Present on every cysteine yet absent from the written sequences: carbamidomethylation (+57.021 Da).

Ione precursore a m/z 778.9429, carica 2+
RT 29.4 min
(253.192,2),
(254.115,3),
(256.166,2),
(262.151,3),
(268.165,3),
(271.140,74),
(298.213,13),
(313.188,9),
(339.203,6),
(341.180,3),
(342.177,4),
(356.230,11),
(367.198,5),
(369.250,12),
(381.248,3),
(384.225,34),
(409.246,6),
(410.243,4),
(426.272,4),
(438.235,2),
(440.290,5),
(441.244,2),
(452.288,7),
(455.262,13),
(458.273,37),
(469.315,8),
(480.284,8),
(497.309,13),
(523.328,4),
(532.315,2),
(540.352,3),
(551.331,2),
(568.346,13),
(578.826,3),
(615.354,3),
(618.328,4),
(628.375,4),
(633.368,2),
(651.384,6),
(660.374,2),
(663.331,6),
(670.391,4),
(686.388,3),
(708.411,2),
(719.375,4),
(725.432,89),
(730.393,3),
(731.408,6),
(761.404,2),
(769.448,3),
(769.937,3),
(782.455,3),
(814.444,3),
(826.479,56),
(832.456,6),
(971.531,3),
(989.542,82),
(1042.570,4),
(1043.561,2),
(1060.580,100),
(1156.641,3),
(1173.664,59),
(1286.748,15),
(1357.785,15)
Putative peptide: AQALLAYTPGIPVSR
Posterior probability: 99%
Mods: none
Molecular formula: C71H117N19O20
Theoretical neutral mass: 1555.8722 Da
Explained intensity: 87%
Bond coverage: 10 of 14
Species: Myxococcus xanthus
Assignments: 254.12 b3-NH3, 262.15 y2, 268.17 internal PGI, 271.14 b3, 298.21 internal ALL, 313.19 internal QAL, 356.23 a4, 367.20 b4-NH3, 369.25 internal ALLA, 384.23 b4, 426.27 internal QALL, 441.24 y4-NH3, 458.27 y4, 469.32 a5, 480.28 b5-NH3, 497.31 b5, 540.35 a6, 568.35 b6, 578.83 y11-NH3^2, 628.38 y6, 670.39 y13-H2O^2, 708.41 y7-NH3, 725.43 y7, 731.41 b7, 769.94 precursor-H2O^2, 814.44 b8-H2O, 826.48 y8, 832.46 b8, 971.53 y9-H2O, 989.54 y9, 1042.57 y10-H2O, 1043.56 y10-NH3, 1060.58 y10, 1156.64 y11-NH3, 1173.66 y11, 1286.75 y12, 1357.79 y13

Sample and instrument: The sample originates from Myxococcus xanthus DK 1622. Experimental condition: strain: DK1622 background; material: cells. The digesting enzyme was trypsin. How were the spectra acquired? On Orbitrap Exploris 480, using HCD.